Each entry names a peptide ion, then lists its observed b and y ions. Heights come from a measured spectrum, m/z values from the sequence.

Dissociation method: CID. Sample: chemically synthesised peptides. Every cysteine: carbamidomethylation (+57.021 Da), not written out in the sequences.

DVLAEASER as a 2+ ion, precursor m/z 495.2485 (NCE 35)
175.119 50 y1
215.103 430 b2
296.140 10 y5(2+)
304.162 90 y2
328.187 410 b3
388.201 519 y7(2+)
391.194 230 y3
399.224 420 b4
437.735 40 y8(2+)
462.231 400 y4
528.266 230 b5
591.273 679 y5
599.304 210 b6
662.310 869 y6
686.336 110 b7
775.394 999 y7
815.378 30 b8

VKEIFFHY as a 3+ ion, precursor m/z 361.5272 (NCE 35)
182.081 84 y1
228.171 48 b2
233.608 60 y3(2+)
235.652 36 b4(2+)
307.142 361 y4(2+)
309.186 144 b5(2+)
319.140 48 y2
357.213 24 b3
428.205 24 y6(2+)
451.250 84 b7(2+)
466.208 999 y3
470.297 169 b4
492.253 397 y7(2+)
613.277 241 y4
617.366 24 b5

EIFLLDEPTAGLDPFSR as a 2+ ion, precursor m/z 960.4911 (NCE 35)
390.202 60 b3
503.286 110 b4
506.272 460 y4
616.370 120 b5
621.299 290 y5
709.352 10 y13(2+)
731.397 110 b6
734.383 40 y6
765.894 80 y14(2+)
791.405 390 y7
839.428 210 y15(2+)
860.440 360 b7
862.442 150 y8
895.970 30 y16(2+)
1058.540 50 b9
1060.542 999 y10
1129.578 170 b10
1186.599 40 b11
1189.585 260 y11
1299.683 170 b12
1304.612 549 y12
1414.710 170 b13
1417.696 220 y13
1530.780 40 y14
1658.831 20 b15
1677.848 10 y15

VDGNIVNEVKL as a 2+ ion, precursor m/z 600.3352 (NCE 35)
215.103 60 b2
260.197 450 y2
272.124 20 b3
359.265 190 y3
386.167 60 b4
464.777 80 y8(2+)
488.308 120 y4
493.287 80 y9(2+)
499.251 340 b5
534.788 120 b10(2+)
550.801 50 y10(2+)
701.419 999 y6
712.362 80 b7
814.503 200 y7
841.405 110 b8
928.546 50 y8
940.473 649 b9
985.568 350 y9
1068.568 60 b10
1100.595 80 y10